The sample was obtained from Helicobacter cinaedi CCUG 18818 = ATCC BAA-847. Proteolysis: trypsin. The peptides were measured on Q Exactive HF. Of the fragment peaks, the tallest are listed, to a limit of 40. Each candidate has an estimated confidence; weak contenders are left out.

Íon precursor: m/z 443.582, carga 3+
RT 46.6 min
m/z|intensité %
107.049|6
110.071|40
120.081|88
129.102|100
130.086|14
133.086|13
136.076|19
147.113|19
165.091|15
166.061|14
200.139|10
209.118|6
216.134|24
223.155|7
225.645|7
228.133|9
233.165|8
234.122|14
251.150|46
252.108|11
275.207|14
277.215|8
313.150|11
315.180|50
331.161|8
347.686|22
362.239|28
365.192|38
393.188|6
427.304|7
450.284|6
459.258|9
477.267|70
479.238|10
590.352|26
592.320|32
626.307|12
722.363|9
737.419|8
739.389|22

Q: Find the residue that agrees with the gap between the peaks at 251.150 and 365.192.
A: Taking the difference yields 114.042, in agreement with asparagine (N), residue mass 114.043.

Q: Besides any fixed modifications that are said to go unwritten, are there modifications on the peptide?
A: Negative.

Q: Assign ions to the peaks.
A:
- 147.113: y1 +K
- 275.207: y2 +K
- 362.239: y3 +S
- 477.267: y4 +D
- 590.352: y5 +I
- 737.419: y6 +F
- 251.150: b2 +IH
- 365.192: b3 +N
- 592.320: b5 +LN
- 739.389: b6 +F
- 129.102: y1-H2O
- 130.086: y1-NH3
- 459.258: y4-H2O
- 722.363: b6-NH3
- 223.155: a2
- 200.139: int NL-CO
- 216.134: int SK
- 228.133: int NL
- 252.108: int HN
- 313.150: int DSK-H2O
- 331.161: int DSK
- 479.238: int HNLN
- 110.071: imm(H)
- 120.081: imm(F)

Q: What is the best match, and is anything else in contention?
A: IHNLNFIDSKK
Reliability: 99%

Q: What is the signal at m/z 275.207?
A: The ion at m/z 275.207 is y2, corresponding to the last 2 residues (KK), charge 1+.

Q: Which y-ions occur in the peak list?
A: y1, y2, y3, y4, y5 and y6.

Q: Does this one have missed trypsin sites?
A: Missed cleavages: 1; C-terminal to K10.

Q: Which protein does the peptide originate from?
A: Thioredoxin-like fold domain-containing protein (HCCG_00884, A0ABN0BA56), residues 123 to 133; the same sequence is also encoded elsewhere (other genes: 1).